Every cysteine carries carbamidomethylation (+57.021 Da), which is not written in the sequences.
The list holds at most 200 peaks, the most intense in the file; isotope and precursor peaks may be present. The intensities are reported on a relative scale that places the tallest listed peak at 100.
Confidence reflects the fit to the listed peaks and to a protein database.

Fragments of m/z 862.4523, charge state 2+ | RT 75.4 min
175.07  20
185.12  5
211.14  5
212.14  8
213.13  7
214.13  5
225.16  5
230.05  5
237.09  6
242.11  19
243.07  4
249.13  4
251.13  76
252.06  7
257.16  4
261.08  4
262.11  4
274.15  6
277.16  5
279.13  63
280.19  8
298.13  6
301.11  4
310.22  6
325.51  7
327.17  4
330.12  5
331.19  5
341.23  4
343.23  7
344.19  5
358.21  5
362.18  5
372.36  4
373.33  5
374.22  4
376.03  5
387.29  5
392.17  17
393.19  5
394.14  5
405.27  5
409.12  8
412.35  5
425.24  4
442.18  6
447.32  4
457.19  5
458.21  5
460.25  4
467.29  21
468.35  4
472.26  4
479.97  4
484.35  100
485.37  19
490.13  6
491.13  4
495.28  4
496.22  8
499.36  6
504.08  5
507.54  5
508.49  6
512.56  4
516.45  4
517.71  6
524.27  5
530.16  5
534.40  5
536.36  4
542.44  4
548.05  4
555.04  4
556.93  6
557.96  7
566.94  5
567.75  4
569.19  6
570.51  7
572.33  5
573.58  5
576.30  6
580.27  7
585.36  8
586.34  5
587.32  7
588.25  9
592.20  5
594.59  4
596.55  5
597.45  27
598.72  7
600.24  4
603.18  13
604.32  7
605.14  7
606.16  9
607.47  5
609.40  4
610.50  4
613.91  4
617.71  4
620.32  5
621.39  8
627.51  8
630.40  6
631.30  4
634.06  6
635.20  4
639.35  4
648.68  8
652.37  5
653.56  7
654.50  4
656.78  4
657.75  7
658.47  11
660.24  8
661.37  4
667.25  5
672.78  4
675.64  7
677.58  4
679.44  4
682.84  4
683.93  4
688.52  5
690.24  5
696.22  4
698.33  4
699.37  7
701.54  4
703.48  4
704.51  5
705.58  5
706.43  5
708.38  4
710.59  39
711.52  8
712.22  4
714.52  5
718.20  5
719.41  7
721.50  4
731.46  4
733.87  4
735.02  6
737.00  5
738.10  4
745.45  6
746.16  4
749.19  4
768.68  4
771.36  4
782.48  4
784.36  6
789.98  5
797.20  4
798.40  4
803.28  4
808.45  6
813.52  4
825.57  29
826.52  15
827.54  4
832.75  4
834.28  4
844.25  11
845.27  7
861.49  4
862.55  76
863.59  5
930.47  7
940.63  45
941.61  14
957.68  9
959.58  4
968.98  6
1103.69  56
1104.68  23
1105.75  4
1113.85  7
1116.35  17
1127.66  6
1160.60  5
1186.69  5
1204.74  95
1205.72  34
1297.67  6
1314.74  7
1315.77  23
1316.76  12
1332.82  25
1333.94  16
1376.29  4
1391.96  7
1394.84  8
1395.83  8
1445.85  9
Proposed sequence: DYLQTYDDLLPLVR (prob. 99%)
Theoretical neutral mass: 1722.8829 Da | Mass error: +4.2 ppm | Share of listed intensity explained: 46% | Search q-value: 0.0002 | Organism: Trypanosoma brucei | Residues the ladder does not order: D1-Y2
Peak labels: 175.07 (y(1)), 251.13 (a(2)), 274.15 (y(2)), 279.13 (b(2)), 387.29 (y(3)), 392.17 (b(3)), 393.19 (b(3) M+1), 467.29 (y(4)-NH3), 468.35 (y(4)-NH3 M+1), 484.35 (y(4)), 485.37 (y(4) M+1), 597.45 (y(5)), 603.18 (y(10)(2+) or b(5)-H2O), 621.39 (b(5)), 710.59 (y(6)), 711.52 (y(6) M+1), 784.36 (b(6)), 825.57 (y(7)), 826.52 (y(7) M+1), 940.63 (y(8)), 941.61 (y(8) M+1), 1103.69 (y(9)), 1104.68 (y(9) M+1), 1186.69 (y(10)-H2O), 1204.74 (y(10)), 1205.72 (y(10) M+1), 1314.74 (y(11)-H2O), 1315.77 (y(11)-NH3), 1316.76 (y(11)-NH3 M+1), 1332.82 (y(11)), 1333.94 (y(11) M+1), 1445.85 (y(12))

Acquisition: The sample was prepared from Trypanosoma brucei. Sample conditions: strain: procyclic form 29-13; material: mitochondrial extract; extract: streptavidin pulldown of biotinylated proteins; genotype: RESC8-TurboID, RESC14 RNAi. The peptides result from digestion with trypsin. MS2 spectra: HCD, acquired on Orbitrap Fusion Lumos. The fragment scans are low resolution (about ±0.5 m/z).